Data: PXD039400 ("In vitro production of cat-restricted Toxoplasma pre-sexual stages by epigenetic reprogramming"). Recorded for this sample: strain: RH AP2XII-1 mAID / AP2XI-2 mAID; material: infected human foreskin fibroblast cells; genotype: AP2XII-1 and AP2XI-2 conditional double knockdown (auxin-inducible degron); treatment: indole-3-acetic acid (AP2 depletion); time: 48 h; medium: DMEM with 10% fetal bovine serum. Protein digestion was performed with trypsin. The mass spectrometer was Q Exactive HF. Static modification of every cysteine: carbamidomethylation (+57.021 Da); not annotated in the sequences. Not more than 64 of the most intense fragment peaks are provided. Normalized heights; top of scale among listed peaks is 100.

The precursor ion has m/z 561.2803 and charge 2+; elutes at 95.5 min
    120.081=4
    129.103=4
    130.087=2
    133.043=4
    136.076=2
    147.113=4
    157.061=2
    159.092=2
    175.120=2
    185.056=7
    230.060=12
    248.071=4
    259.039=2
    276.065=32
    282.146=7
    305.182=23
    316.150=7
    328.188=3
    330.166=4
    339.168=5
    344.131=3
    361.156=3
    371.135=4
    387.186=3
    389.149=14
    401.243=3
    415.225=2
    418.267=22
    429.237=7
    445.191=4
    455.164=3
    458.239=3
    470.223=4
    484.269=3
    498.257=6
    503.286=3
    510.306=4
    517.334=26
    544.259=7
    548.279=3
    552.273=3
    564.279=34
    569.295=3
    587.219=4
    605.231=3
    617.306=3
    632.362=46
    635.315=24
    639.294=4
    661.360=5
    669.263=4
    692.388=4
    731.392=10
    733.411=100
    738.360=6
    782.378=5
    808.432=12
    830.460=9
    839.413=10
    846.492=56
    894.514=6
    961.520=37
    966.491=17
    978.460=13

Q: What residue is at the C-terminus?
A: That is lysine (K).

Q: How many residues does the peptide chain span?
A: A total of 10 residues.

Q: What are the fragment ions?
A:
| m/z | ion |
|---|---|
| 147.113 | y1+ +K |
| 305.182 | y3+ +SA |
| 418.267 | y4+ +L |
| 517.334 | y5+ +V |
| 632.362 | y6+ +D |
| 733.411 | y7+ +T |
| 846.492 | y8+ +L |
| 961.520 | y9+ +D |
| 276.065 | b2+ +CD |
| 389.149 | b3+ +L |
| 129.103 | y1-H2O+ |
| 130.087 | y1-NH3+ |
| 401.243 | y4-NH3+ |
| 371.135 | b3-H2O+ |
| 587.219 | b5-H2O+ |
| 133.043 | a1+ |
| 248.071 | a2+ |
| 361.156 | a3+ |
| 552.273 | prec-H2O++ |
| 316.150 | internal TDV |
| 328.188 | internal DVL |
| 330.166 | internal DLT |
| 429.237 | internal LTDV |
| 445.191 | internal DLTD |

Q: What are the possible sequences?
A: CDLTDVLSAK
Match confidence: almost certain

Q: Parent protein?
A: Glutamate/leucine/phenylalanine/valine dehydrogenase family protein (TGVEG_249390, A0A125YQU5, Toxoplasma gondii), residues 1097 to 1106; the same sequence is also encoded elsewhere (other genes: 1).

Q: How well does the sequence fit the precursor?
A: Theory gives m/z 561.2790; the error is then +2.3 ppm.

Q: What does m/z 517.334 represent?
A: The signal at m/z 517.334 is annotated y5+: the last 5 residues (VLSAK), charge 1+.

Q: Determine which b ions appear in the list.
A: b2 and b3.